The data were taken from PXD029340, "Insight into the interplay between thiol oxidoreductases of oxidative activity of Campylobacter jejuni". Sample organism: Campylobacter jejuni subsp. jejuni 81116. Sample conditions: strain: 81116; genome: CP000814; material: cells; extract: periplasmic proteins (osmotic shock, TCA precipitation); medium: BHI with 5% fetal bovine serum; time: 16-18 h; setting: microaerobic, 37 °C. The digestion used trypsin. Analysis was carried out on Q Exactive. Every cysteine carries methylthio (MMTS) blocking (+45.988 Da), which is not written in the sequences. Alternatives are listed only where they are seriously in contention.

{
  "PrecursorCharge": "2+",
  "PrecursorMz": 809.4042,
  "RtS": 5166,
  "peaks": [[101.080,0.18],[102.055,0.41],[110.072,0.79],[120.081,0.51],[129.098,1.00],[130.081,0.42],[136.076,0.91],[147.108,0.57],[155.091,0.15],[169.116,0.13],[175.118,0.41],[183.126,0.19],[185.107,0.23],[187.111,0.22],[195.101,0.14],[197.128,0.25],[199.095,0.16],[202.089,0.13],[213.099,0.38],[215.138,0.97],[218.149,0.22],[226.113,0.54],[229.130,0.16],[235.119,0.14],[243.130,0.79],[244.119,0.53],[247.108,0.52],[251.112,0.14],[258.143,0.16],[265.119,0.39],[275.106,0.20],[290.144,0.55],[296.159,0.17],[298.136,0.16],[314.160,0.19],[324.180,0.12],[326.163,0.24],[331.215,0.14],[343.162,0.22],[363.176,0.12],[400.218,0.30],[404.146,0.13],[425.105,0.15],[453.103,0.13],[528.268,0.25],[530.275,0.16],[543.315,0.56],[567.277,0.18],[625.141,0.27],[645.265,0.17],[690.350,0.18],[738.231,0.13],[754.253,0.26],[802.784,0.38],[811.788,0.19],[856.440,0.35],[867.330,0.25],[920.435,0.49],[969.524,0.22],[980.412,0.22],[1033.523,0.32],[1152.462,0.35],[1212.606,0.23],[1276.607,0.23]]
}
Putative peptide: ELVNEITEM[Oxidation]PDIAK 99%
Mods: oxidation on M9; Formula: C69H116N16O26S; Theoretical neutral mass: 1616.7967 Da; Precursor mass error: -1.8 ppm; Intensity explained: 27%; Backbone bonds with an ion: 7 of 13; From protein: Thiol peroxidase (tpx, Q9PPE0); Observed mass: 1616.794 Da; Order not fixed by the main ion series: E1-L2, N4-E5, T7-E8, P10-I12, A13-K14
Annotated peaks:
| m/z | ion |
|---|---|
| 215.138 | a2 |
| 243.130 | b2 |
| 543.315 | y5 |
| 920.435 | y8 |
| 102.055 | a1 |
| 856.440 | y8-CH4SO |
| 1033.523 | y9 |
| 1212.606 | y11-CH4SO |
| 1276.607 | y11 |
| 343.162 | VNE internal |
| 969.524 | y9-CH4SO |
| 218.149 | y2 |
| 690.350 | y6 |
| 567.277 | b5-H2O |